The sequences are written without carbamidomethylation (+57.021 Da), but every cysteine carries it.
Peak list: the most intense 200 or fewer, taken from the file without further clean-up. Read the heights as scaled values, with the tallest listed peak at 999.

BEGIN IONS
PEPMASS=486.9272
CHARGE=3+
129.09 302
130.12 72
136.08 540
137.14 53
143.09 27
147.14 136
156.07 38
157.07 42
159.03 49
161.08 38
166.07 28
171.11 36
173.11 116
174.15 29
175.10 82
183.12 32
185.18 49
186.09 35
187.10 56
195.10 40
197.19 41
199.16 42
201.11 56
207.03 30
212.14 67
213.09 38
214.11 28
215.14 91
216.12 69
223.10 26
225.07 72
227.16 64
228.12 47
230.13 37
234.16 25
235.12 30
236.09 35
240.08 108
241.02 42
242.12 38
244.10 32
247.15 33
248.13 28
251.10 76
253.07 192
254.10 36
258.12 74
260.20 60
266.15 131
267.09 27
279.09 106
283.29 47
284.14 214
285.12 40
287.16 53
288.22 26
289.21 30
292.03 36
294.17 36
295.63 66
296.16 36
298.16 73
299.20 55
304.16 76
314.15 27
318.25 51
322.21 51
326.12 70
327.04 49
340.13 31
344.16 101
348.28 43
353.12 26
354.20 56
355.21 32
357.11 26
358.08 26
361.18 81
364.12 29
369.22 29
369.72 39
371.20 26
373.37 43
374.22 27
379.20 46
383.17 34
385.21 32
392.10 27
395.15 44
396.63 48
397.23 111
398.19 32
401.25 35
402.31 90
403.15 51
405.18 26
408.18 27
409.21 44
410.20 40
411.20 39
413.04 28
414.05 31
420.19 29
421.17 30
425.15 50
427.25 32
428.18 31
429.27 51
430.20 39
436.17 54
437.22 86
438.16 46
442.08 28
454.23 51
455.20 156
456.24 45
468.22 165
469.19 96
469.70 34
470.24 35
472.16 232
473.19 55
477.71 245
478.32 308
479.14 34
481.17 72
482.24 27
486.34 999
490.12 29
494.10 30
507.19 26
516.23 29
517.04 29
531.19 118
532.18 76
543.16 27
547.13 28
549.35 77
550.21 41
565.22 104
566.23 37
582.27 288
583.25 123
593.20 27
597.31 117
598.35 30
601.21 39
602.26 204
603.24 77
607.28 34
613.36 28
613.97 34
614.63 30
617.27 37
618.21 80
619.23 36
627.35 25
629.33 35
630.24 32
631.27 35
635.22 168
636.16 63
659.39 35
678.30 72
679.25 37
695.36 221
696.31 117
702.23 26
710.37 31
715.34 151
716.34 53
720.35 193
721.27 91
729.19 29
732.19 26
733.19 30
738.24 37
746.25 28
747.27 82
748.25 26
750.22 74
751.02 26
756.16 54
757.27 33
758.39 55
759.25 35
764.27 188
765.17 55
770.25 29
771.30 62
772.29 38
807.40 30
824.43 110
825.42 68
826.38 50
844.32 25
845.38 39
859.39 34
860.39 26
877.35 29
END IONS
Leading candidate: unassigned

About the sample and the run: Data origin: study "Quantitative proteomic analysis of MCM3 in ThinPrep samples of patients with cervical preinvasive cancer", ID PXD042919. Sample species: Homo sapiens. The sample: material: cervical cytology cells (ThinPrep liquid-based sample); method: Orbitrap Fusion Lumos, DDA. Protease for the digest: trypsin. Fragment m/z values are accurate only to about 0.5.